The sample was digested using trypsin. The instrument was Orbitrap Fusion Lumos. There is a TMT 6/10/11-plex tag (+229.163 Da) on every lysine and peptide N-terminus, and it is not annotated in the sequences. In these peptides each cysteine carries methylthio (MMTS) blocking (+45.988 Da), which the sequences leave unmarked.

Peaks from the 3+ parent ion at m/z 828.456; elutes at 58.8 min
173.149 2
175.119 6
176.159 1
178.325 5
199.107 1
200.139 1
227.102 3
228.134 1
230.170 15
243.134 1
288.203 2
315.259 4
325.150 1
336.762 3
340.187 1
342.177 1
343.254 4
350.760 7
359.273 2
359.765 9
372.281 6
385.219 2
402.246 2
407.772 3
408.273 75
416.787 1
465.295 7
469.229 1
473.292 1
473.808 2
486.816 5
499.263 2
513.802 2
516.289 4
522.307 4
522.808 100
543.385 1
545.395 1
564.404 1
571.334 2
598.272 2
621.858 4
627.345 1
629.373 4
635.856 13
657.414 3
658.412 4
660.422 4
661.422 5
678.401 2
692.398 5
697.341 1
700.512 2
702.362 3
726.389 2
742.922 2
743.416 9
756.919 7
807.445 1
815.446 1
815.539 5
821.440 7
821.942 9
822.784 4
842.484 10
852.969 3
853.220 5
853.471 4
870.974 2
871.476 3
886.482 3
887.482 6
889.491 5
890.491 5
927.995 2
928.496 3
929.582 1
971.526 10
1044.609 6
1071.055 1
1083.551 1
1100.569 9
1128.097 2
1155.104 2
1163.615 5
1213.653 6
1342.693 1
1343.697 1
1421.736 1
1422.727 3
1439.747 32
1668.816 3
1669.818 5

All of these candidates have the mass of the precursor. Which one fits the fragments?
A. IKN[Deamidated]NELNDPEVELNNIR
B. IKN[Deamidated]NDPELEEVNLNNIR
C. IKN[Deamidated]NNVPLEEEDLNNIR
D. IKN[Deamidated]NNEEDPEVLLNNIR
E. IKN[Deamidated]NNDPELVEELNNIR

Option B. Tally of matched b and y ions: 16 for A, 30 for B, 17 for C, 17 for D and 17 for E.

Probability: 0.99
Ion assignments: 175.119: y1 +R, 288.203: y2 +I, 402.246: y3 +N, 516.289: y4 +N, 629.373: y5 +L, 743.416: y6 +N, 842.484: y7 +V, 971.526: y8 +E, 1100.569: y9 +E, 1213.653: y10 +L, 1342.693: y11 +E, 1439.747: y12 +P, 1668.816: y14 +ND, 1071.055: y16^2 +KN[Deamidated], 343.254: b1 +I, 700.512: b2 +K, 350.760: b2^2, 815.539: b3 +N[Deamidated], 408.273: b3^2, 929.582: b4 +N, 465.295: b4^2, 1044.609: b5 +D, 522.808: b5^2, 571.334: b6^2 +P, 635.856: b7^2 +E, 692.398: b8^2 +L, 756.919: b9^2 +E, 821.440: b10^2 +E, 870.974: b11^2 +V, 927.995: b12^2 +N, 385.219: y3-NH3, 499.263: y4-NH3, 726.389: y6-NH3, 1083.551: y9-NH3, 1421.736: y12-H2O, 1422.727: y12-NH3, 513.802: b5-H2O^2, 627.345: b7-NH3^2, 315.259: a1, 822.784: parent-NH3^3, 199.107: int(PE-CO), 200.139: int(NL-CO), 227.102: int(PE), 228.134: int(NL), 243.134: int(EL), 340.187: int(PEL), 342.177: int(NLN), 469.229: int(PELE), 473.292: int(KN[Deamidated]), 598.272: int(PELEE), 697.341: int(PELEEV), 702.362: int(KN[Deamidated]ND), 230.170: whole tag, 821.942: b10^2 isotope, 871.476: b11^2 isotope, 928.496: b12^2 isotope, 1343.697: y11 isotope, 1669.818: y14 isotope